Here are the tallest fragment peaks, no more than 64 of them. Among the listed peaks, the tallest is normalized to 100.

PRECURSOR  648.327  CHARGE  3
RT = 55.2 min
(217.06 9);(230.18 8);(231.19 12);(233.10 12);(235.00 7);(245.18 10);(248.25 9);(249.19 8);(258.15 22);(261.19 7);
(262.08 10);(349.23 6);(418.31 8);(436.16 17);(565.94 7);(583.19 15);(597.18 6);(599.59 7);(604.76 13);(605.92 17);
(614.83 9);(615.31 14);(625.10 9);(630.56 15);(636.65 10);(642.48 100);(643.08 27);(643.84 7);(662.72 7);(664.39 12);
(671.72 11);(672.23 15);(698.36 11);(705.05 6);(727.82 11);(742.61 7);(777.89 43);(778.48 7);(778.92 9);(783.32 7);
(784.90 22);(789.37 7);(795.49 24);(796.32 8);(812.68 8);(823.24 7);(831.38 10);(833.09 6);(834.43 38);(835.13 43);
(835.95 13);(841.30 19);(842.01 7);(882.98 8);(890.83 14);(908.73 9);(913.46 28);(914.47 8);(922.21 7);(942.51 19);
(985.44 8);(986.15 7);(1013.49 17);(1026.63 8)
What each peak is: 248.25 (a2), 258.15 (b2-H2O), 262.08 (y2), 436.16 (y4), 583.19 (y5), 605.92 (y16³⁺), 614.83 (b11-H2O²⁺), 642.48 (p-H2O³⁺), 664.39 (y12²⁺), 742.61 (y13²⁺), 777.89 (y14²⁺), 834.43 (y15²⁺), 841.30 (b15²⁺), 913.46 (y8), 914.47 (y8 13C)
Rank 1: QFIARPVFATDNFSSDK (0.99)
Modifications: none; Formula: C88H131N23O27; Matched intensity: 40%; Cleavages seen: 9 of 16; Observed mass: 1941.959 Da

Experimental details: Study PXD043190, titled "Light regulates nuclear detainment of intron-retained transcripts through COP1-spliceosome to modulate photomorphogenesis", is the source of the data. The sample was obtained from Arabidopsis thaliana. Sample conditions: genotype: DCS6 overexpression (YFP tag); treatment: immunoprecipitation bait DCS6 (YFP tag). Proteolytic enzyme: trypsin. MS2 spectra: HCD, acquired on Orbitrap Fusion. Fragments were measured at unit resolution, so match them within 0.5 m/z.